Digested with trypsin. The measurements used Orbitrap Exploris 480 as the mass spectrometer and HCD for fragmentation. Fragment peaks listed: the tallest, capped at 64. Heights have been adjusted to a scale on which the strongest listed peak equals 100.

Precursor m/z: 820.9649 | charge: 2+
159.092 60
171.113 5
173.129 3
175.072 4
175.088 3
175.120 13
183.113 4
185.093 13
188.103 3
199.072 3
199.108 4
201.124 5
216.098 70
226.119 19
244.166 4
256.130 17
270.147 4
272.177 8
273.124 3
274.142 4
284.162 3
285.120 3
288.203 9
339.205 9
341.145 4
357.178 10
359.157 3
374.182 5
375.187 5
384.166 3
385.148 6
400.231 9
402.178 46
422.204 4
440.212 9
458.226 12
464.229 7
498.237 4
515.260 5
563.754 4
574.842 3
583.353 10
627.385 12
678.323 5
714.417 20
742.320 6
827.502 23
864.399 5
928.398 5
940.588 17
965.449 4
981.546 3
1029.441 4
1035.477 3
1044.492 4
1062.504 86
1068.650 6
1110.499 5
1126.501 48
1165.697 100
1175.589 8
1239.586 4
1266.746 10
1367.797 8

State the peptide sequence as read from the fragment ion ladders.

Since the precursor at m/z 820.9649 has charge 2+, its neutral mass is 1639.915 Da.

The y ions, taken from the C-terminus, build up from water plus a proton (19.018):
y1 175.120: +156.102 = R
y2 288.203: +113.083 = L/I
y? 627.385: +339.182 = a gap that this step does not resolve
y? 714.417: +87.032 = S
y? 827.502: +113.085 = L/I
y? 940.588: +113.086 = L/I
y? 1068.650: +128.062 = Q
y? 1165.697: +97.047 = P
y? 1266.746: +101.049 = T
y? 1367.797: +101.051 = T
Step from the final y ion to the whole peptide (MH+): 273.13 = a mass that would fit C(+57.02) + L/I, or S + W

For the b series, read from the N-terminus and start from a proton (1.007):
b2 175.072: +174.065 = maybe S + S
b3 274.142: +99.070 = V
b4 375.187: +101.045 = T

Result: <174.065>VTTPQLLS<339.182>LR, incomplete where a mass is shown. L is written for L/I.

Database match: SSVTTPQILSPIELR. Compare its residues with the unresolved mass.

SS weighs 174.064, for the gap of 174.065.
PIE weighs 339.179, for the gap of 339.182.
Whole peptide: calculated 1639.914 Da, measured 1639.915.

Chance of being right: 99%
Interpreted peaks: 1165.697 [y10] | 827.502 [y7] | 714.417 [y6] | 940.588 [y8] | 256.130 [b3-H2O] | 175.120 [y1] | 627.385 [y5] | 458.226 [b5-H2O] | 357.178 [b4-H2O] | 583.353 [y10^2] | 1266.746 [y11] | 288.203 [y2] | 339.205 [PQI internal] | 1367.797 [y12] | 1068.650 [y9] | 375.187 [b4] | 175.072 [b2] | 274.142 [b3] | 574.842 [y10-NH3^2]
Apparently also in the isolation window: TNWLPTWYDAAM[Oxidation]R, charge 2, m/z 820.88; its peaks: 216.098 [b2] | 402.178 [b3] | 464.229 [y4] | 515.260 [b4] | 742.320 [y6] | 928.398 [y7] | 1062.504 [b8] | 1126.501 [y9] | 1239.586 [y10]